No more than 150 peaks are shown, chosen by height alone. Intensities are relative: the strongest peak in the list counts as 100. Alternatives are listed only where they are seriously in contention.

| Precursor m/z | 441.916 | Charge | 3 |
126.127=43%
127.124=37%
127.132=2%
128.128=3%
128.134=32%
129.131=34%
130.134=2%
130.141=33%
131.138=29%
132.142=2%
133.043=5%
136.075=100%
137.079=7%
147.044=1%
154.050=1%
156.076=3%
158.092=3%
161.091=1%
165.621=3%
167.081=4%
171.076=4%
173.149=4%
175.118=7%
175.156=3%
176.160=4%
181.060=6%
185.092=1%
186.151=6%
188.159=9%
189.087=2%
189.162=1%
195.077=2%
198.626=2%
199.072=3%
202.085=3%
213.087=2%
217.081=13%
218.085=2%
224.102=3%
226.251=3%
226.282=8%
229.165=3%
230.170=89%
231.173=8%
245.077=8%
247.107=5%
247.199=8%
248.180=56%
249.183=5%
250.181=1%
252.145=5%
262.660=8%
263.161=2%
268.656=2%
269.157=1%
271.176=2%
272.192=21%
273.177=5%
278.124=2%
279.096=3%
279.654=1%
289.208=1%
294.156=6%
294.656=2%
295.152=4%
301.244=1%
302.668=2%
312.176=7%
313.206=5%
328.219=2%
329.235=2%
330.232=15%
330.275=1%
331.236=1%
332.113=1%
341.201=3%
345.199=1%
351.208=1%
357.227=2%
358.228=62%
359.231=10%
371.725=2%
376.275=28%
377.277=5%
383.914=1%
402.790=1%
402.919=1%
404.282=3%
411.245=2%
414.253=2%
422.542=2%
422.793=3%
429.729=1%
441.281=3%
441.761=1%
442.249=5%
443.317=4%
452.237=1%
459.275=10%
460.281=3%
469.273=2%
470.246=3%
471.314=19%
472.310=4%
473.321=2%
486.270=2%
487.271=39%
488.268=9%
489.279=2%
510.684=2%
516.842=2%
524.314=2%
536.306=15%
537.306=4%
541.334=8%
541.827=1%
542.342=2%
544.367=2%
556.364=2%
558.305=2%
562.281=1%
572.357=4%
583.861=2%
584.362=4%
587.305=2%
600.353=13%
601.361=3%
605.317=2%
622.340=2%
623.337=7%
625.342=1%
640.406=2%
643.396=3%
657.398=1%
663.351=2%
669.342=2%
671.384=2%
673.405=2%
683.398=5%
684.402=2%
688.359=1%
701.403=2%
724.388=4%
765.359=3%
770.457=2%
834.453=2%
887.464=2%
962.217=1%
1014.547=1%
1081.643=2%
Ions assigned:
376.275  y(1) +K[TMT6plex]
536.306  y(2) +C[Carbamidomethyl]
268.656  y(2) 2+
623.337  y(3) +S
312.176  y(3) 2+
724.388  y(4) +T
358.228  b(1) +[TMT6plex]-Q
471.314  b(2) +L
600.353  b(3) +E
701.403  b(4) +T
683.398  b(4)-H2O
330.232  a(1)
572.357  a(3)
673.405  a(4)
133.043  imm. C(cam)
230.170  cleaved tag
126.127  tag reporter
127.124  tag reporter
127.132  tag reporter
128.128  tag reporter
128.134  tag reporter
129.131  tag reporter
130.134  tag reporter
130.141  tag reporter
131.138  tag reporter
132.142  tag reporter iso1
231.173  cleaved tag iso1
269.157  y(2) 2+ iso1
331.236  a(1) iso1
359.231  b(1) iso1
377.277  y(1) iso1
537.306  y(2) iso1
601.361  b(3) iso1
684.402  b(4)-H2O iso1
Peptide: [TMT6plex]-QLETSC[Carbamidomethyl]K[TMT6plex]
Assignment confidence: near certain
Runners-up: -
Modifications: a TMT 6/10/11-plex tag on the N-terminus, carbamidomethylation on C6 and a TMT 6/10/11-plex tag on K7
Elemental formula: C50[13C]8H100N12[15N]2O18S
Monoisotopic mass: 1322.7270 Da
Explained intensity: 49%
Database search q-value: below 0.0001
Measured neutral mass: 1322.726 Da
Order taken from the database: none

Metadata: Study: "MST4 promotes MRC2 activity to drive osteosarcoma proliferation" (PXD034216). Material from Homo sapiens was analysed. Sample details: strain: SaOS-2; material: osteosarcoma cells; tmt mix: MST4 overexpression and empty vector control, three replicates each. The peptides come from proteins digested with trypsin. The instrument was Orbitrap Fusion, and the fragmentation method was HCD.